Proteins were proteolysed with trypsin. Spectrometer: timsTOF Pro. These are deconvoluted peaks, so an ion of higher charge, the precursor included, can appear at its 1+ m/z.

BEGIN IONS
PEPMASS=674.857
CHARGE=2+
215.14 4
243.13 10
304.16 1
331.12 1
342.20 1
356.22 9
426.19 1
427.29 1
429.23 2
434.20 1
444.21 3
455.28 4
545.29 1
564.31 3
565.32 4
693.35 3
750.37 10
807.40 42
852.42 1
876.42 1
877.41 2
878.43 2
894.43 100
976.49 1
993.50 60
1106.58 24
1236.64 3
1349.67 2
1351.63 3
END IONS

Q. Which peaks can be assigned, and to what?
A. 304.16 -> y2; 564.31 -> y4; 693.35 -> y5; 750.37 -> y6; 807.40 -> y7; 894.43 -> y8; 993.50 -> y9; 1106.58 -> y10; 243.13 -> b2; 356.22 -> b3; 455.28 -> b4; 434.20 -> y3-NH3; 876.42 -> y8-H2O; 877.41 -> y8-NH3; 215.14 -> a2; 427.29 -> a4; 331.12 -> int. SGGE; 342.20 -> int. EIV; 429.23 -> int. EIVS

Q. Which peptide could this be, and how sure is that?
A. LEIVSGGELFER
Probability: 99%